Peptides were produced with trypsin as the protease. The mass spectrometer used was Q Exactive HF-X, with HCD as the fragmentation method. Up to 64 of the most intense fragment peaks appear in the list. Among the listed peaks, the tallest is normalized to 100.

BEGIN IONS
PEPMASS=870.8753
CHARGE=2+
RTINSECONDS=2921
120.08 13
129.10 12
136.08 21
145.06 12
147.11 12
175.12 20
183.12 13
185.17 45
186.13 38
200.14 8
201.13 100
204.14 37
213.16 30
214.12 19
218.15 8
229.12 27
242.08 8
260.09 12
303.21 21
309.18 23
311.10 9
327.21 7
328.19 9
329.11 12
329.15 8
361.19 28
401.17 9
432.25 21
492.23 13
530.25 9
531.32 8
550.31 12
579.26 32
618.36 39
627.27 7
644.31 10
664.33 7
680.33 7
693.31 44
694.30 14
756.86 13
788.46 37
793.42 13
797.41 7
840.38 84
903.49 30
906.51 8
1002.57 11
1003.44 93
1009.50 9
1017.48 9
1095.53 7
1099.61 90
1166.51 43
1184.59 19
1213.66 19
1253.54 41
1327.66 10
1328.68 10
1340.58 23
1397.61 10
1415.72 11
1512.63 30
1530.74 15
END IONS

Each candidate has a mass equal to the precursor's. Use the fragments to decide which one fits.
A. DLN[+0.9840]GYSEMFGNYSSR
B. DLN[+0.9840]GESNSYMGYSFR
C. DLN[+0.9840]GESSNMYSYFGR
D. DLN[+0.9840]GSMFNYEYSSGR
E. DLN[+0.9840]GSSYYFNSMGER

Pick E, DLN[+0.9840]GSSYYFNSMGER. b and y ions with a match: 5 for A, 5 for B, 5 for C, 7 for D and 14 for E.

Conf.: almost certain, 99%
Annotation:
175.12	y1
361.19	y3
492.23	y4
579.26	y5
693.31	y6
840.38	y7
1003.44	y8
1166.51	y9
1253.54	y10
627.27	y10++
1340.58	y11
1397.61	y12
1512.63	y13
229.12	b2
401.17	b4
201.13	a2
145.06	int GS
242.08	int N[+0.9840]GS-H2O
260.09	int N[+0.9840]GS
120.08	imm F
136.08	imm Y